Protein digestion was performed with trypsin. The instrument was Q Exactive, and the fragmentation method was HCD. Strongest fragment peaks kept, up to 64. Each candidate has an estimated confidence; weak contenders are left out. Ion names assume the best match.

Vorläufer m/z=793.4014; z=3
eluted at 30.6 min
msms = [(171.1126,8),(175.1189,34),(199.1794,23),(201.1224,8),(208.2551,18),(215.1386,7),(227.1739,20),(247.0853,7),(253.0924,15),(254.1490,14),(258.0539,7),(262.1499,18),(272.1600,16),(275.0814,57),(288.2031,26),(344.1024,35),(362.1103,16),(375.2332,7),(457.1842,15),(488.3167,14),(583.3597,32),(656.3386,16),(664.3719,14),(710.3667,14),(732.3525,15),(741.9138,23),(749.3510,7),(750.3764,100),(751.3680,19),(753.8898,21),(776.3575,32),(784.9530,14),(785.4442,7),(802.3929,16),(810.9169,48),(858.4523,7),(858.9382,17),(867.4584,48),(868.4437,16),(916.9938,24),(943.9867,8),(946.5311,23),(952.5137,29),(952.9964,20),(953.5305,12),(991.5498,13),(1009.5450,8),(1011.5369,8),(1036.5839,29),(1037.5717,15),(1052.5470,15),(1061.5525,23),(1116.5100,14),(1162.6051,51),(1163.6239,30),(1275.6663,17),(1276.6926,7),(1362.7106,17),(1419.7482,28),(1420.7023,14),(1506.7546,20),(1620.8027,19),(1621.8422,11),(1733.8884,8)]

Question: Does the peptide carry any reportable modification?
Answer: Yes, report carbamidomethylation on C2.

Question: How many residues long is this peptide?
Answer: The peptide is 22 residues long.

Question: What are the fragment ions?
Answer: 175.1189: y1, 262.1499: y2, 375.2332: y3, 488.3167: y4, 946.5311: y8, 1061.5525: y9, 1162.6051: y10, 1275.6663: y11, 1362.7106: y12, 1419.7482: y13, 710.3667: y13^2+, 1506.7546: y14, 753.8898: y14^2+, 1620.8027: y15, 810.9169: y15^2+, 1733.8884: y16, 867.4584: y16^2+, 916.9938: y17^2+, 952.5137: y18^2+, 1052.5470: y20^2+, 275.0814: b2, 362.1103: b3, 802.3929: y15-NH3^2+, 858.4523: y16-H2O^2+, 858.9382: y16-NH3^2+, 943.9867: y18-NH3^2+, 258.0539: b2-NH3, 344.1024: b3-H2O, 457.1842: b4-H2O, 247.0853: a2, 171.1126: int. AV, 199.1794: int. LL-CO, 201.1224: int. SL, 215.1386: int. LT, 227.1739: int. LL, 254.1490: int. SLA-H2O, 272.1600: int. SLA

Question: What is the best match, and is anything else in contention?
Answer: NC(cam)SLAVLNSGSLTDNSKELLSR, 99%

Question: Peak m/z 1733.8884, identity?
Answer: The peak at m/z 1733.8884 comes from y16, that is, the last 16 residues (LNSGSLTDNSKELLSR), charge 1+.

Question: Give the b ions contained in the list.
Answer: b2 and b3.

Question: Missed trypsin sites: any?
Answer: Total missed: 1 (after K17).